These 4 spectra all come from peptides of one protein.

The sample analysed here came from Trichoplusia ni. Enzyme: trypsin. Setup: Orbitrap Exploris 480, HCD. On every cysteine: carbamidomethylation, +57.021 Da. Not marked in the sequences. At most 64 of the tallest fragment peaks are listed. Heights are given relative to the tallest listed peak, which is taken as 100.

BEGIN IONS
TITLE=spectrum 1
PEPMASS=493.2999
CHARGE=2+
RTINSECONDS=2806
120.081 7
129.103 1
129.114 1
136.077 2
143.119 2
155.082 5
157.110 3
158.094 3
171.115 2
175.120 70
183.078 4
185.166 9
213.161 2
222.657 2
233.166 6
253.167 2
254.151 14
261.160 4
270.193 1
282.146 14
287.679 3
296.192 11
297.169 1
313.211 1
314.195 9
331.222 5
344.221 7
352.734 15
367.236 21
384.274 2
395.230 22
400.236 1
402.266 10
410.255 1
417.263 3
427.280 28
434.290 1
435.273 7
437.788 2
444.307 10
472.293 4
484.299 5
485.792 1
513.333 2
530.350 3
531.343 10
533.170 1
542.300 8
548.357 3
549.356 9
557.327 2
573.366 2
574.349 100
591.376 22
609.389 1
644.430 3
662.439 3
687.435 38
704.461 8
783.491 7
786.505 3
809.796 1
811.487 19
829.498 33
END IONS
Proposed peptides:
- (pyro)-QAVIFLRR, very strong
Fragment annotation:
574.349 → y4-NH3
175.120 → y1
687.435 → y5-NH3
427.280 → y3-NH3
591.376 → y4
395.230 → b4
367.236 → a4
811.487 → b7
352.734 → y5²⁺
282.146 → b3
254.151 → a3
296.192 → y4²⁺
444.307 → y3
402.266 → y6²⁺
314.195 → y2-NH3
185.166 → int. VI-CO
704.461 → y5
542.300 → b5
120.081 → imm. F
783.491 → a7
344.221 → y5-NH3²⁺
233.166 → int. IF-CO
155.082 → a2
331.222 → y2
484.299 → precursor-H2O²⁺
261.160 → int. IF
183.078 → b2
287.679 → y4-NH3²⁺
530.350 → int. IFLR
158.094 → y1-NH3
786.505 → y6-NH3
157.110 → y1-H2O
417.263 → int. FLR
213.161 → int. VI
437.788 → y7²⁺
143.119 → int. AV-CO
171.115 → int. AV
573.366 → y4-H2O
270.193 → int. LR
129.114 → imm. R
313.211 → y2-H2O

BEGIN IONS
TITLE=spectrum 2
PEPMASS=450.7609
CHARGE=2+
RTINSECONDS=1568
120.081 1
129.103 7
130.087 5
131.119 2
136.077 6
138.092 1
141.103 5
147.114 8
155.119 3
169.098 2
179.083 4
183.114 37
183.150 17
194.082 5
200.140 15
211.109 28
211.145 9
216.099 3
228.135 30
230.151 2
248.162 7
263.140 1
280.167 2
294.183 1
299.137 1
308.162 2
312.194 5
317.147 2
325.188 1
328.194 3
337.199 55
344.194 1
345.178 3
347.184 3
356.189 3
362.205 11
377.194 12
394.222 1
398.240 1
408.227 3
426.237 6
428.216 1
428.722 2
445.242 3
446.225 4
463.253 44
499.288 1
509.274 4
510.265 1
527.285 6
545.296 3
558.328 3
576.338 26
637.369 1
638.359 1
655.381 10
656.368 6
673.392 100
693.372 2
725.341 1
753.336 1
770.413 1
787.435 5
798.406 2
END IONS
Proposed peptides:
- LNPLTNTK, very strong
Fragment annotation:
673.392 → y6
337.199 → y6²⁺
463.253 → y4
228.135 → b2
211.109 → b2-NH3
576.338 → y5
183.150 → int. PL-CO
200.140 → a2
362.205 → y3
655.381 → y6-H2O
211.145 → int. PL
147.114 → y1
248.162 → y2
129.103 → y1-H2O
656.368 → y6-NH3
426.237 → int. NPLT
527.285 → int. PLTNT
130.087 → y1-NH3
787.435 → y7
312.194 → int. PLT
446.225 → y4-NH3
445.242 → y4-H2O
345.178 → y3-NH3
216.099 → int. TN
328.194 → y6-H2O²⁺
558.328 → y5-H2O
317.147 → int. TNT
308.162 → b3-NH3
230.151 → y2-H2O
344.194 → y3-H2O
325.188 → b3
394.222 → y7²⁺
294.183 → int. PLT-H2O
770.413 → y7-NH3
299.137 → int. TNT-H2O

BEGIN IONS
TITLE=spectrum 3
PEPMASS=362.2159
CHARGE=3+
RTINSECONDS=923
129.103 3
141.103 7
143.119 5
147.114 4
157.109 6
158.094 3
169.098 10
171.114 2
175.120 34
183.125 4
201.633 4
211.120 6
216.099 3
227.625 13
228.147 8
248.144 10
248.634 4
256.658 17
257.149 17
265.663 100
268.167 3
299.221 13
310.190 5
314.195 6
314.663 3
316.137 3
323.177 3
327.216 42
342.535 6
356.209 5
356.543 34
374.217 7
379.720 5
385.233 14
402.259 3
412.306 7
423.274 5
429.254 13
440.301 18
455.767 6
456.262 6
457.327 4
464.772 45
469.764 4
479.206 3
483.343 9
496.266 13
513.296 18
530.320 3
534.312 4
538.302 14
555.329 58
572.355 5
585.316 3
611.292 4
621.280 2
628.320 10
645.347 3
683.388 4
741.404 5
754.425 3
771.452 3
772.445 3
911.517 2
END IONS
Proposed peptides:
- RAVLDQARR, very strong
Fragment annotation:
265.663 → y4²⁺
555.329 → b5
464.772 → y8²⁺
327.216 → b3
356.543 → precursor-NH3³⁺
175.120 → y1
513.296 → y4-NH3
440.301 → b4
257.149 → y4-NH3²⁺
385.233 → y3-NH3
538.302 → b5-NH3
299.221 → a3
429.254 → y7²⁺
628.320 → y5-NH3
228.147 → b2
412.306 → a4
456.262 → y8-NH3²⁺
211.120 → b2-NH3
314.195 → y2-NH3
455.767 → b8²⁺
157.109 → y1-H2O
310.190 → b3-NH3
741.404 → y6-NH3
143.119 → int. AV-CO
379.720 → y6²⁺
423.274 → b4-NH3
356.209 → int. QAR
201.633 → y3²⁺
683.388 → b6
754.425 → b7
314.663 → y5-NH3²⁺
158.094 → y1-NH3
323.177 → y5²⁺
402.259 → y3
645.347 → y5
530.320 → y4
171.114 → int. AV
911.517 → y8-NH3

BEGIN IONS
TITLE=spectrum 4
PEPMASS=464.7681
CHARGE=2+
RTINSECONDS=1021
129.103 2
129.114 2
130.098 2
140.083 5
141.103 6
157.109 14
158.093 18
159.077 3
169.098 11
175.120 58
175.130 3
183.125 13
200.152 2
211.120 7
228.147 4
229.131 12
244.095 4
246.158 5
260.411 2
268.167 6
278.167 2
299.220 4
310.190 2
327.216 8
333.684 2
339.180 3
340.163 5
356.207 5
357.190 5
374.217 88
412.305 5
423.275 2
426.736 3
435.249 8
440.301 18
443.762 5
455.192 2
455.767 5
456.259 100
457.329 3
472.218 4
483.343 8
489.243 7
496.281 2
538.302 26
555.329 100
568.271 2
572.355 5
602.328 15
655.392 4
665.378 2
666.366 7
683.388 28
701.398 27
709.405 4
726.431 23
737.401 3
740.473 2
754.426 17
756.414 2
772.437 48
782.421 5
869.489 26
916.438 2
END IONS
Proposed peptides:
- RAVLDQAR, very strong
Fragment annotation:
555.329 → b5
456.259 → precursor-NH3²⁺
374.217 → y3
175.120 → y1
772.437 → y7
683.388 → b6
701.398 → y6
538.302 → b5-NH3
726.431 → a7
158.093 → y1-NH3
440.301 → b4
754.426 → b7
602.328 → y5
157.109 → y1-H2O
229.131 → y2-NH3
327.216 → b3
211.120 → b2-NH3
489.243 → y4
666.366 → b6-NH3
356.207 → y3-H2O
412.305 → a4
246.158 → y2
455.767 → precursor-H2O²⁺
357.190 → y3-NH3
228.147 → b2
299.220 → a3
244.095 → int. DQ
655.392 → a6
472.218 → y4-NH3
737.401 → b7-NH3
423.275 → b4-NH3
665.378 → b6-H2O
200.152 → a2
278.167 → b5²⁺
129.114 → a1
310.190 → b3-NH3
333.684 → b6-NH3²⁺

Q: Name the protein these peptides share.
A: 60S ribosomal protein L4 (LOC113508986, A0A7E5X5U8).

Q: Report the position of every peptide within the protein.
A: QAVIFLRR (169-176), LNPLTNTK (319-326), RAVLDQAR (341-348), RAVLDQARR (341-349).

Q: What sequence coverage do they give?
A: 6% (25 of 435 residues).